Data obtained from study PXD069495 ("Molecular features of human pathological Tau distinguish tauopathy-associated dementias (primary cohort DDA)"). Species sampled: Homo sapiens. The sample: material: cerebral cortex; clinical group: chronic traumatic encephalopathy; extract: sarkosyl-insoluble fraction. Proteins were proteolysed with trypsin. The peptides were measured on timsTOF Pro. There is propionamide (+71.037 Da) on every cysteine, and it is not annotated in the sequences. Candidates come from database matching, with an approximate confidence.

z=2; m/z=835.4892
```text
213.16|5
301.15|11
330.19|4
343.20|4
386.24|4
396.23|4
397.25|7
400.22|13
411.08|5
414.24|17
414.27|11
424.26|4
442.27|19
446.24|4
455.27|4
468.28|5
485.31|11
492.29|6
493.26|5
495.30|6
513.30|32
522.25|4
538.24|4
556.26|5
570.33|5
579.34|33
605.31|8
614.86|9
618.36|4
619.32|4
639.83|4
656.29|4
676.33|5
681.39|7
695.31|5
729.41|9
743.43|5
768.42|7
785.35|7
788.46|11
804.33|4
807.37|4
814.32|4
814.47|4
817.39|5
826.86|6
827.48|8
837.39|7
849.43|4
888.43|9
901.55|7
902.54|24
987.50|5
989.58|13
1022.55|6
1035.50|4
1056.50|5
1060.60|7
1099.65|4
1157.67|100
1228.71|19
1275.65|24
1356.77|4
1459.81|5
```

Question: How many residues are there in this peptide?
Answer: Its length is 17 residues.

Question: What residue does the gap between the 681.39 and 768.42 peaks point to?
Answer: The step is 87.03; serine (S) has residue mass 87.03 and matches it.

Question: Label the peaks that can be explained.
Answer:
492.29  y4
902.54  y8
989.58  y9 +S
495.30  y9++
1060.60  y10 +A
1157.67  y11 +P
579.34  y11++
1228.71  y12 +A
614.86  y12++
1356.77  y14 +GA
729.41  y15++ +T
213.16  b2 +IV
442.27  b5 +TGA
513.30  b6 +A
681.39  b8 +PA
768.42  b9 +S
788.46  y7-NH3
570.33  y11-H2O++
424.26  b5-H2O
414.27  a5
485.31  a6
301.15  TGAA internal
468.28  PTVLG internal

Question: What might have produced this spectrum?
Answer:
#1 IVTGAAPASPTVLGFLR (prob. 0.99)